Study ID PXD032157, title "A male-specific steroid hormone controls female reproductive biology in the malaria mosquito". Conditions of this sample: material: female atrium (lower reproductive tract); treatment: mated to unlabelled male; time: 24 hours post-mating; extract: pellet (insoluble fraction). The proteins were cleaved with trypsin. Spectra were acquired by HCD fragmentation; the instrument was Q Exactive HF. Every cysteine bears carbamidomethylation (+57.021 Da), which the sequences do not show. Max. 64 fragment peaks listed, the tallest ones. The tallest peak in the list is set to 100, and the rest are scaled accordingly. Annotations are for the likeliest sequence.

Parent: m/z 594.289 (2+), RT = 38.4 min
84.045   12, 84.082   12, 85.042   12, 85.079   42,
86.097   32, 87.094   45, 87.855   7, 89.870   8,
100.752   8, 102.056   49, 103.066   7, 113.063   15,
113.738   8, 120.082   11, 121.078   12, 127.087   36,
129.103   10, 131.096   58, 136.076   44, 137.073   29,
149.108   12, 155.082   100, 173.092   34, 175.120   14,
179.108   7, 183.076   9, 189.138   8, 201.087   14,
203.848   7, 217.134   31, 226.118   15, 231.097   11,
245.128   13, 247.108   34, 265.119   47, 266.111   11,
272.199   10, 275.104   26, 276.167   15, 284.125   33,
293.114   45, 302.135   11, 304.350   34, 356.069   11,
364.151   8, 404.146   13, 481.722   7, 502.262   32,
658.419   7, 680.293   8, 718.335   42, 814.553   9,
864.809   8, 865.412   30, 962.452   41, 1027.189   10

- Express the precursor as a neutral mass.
  The value is 1186.563 Da, the product of (m/z − 1.00728) and 2.

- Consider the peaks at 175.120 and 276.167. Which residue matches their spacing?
  Delta = 101.047; match: threonine (T) (residue mass 101.048).

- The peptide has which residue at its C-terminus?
  Arginine [R].

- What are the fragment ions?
  175.120 y1 +R, 276.167 y2 +T, 502.262 y4 +PE, 718.335 y6 +SE, 865.412 y7 +F, 962.452 y8 +P, 155.082 b2 +GP, 226.118 b3 +A, 137.073 b2-H2O, 127.087 a2, 364.151 int. FSE, 84.045 immonium E-H2O, 102.056 immonium E, 120.082 immonium F

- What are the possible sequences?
  GPAPFSEPETR, 99%

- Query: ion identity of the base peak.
  Ion: b2. m/z: 155.082. Corresponds to the first 2 residues (GP), charge 1+.

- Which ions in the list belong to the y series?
  y1, y2, y4, y6, y7 and y8.